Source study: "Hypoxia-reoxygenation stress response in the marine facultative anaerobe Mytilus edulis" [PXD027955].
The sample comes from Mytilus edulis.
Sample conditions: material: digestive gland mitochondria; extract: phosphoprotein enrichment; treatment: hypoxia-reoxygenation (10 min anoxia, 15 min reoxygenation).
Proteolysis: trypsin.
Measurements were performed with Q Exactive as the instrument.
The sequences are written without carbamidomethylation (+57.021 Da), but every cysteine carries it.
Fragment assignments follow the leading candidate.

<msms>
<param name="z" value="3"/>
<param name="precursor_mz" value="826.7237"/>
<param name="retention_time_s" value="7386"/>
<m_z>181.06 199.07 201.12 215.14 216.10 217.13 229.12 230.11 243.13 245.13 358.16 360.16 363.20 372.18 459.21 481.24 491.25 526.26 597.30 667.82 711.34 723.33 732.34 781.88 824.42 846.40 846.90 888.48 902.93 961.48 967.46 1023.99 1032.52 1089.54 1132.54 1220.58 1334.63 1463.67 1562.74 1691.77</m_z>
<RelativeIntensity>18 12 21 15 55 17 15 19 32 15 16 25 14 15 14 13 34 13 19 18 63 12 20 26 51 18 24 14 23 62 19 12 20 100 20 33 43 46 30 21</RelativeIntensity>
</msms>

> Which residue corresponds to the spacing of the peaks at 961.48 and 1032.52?
The spacing of 71.04 matches alanine (A), whose residue mass is 71.04.

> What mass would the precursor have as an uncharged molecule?
2477.149 Da [(m/z − 1.00728) × 3].

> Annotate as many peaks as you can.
[(363.20, "y3 +TSR"), (526.26, "y4 +Y"), (597.30, "y5 +A"), (711.34, "y6 +N"), (824.42, "y7 +L"), (961.48, "y8 +H"), (481.24, "y8++"), (1032.52, "y9 +A"), (1089.54, "y10 +G"), (1220.58, "y11 +M"), (1334.63, "y12 +N"), (667.82, "y12++"), (1463.67, "y13 +E"), (732.34, "y13++"), (1562.74, "y14 +V"), (781.88, "y14++"), (1691.77, "y15 +E"), (846.40, "y15++"), (902.93, "y16++ +L"), (967.46, "y17++ +E"), (1023.99, "y18++ +L"), (216.10, "b2 +SQ"), (245.13, "y2-NH3"), (723.33, "y13-H2O++"), (199.07, "b2-NH3"), (201.12, "internal DL-CO"), (215.14, "internal LE-CO"), (229.12, "internal DL"), (230.11, "internal QT"), (243.13, "internal LE"), (358.16, "internal DLE"), (372.18, "internal ELE"), (459.21, "internal TDLE"), (846.90, "y15++ M+1")]

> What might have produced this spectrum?
- SQTDLELEVENMGAHLNAYTSR | 0.99

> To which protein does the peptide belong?
PMPCB (MEDL_52818, A0A8S3U3K4), residues 56 to 77 (not unique: other genes encoding it, 1).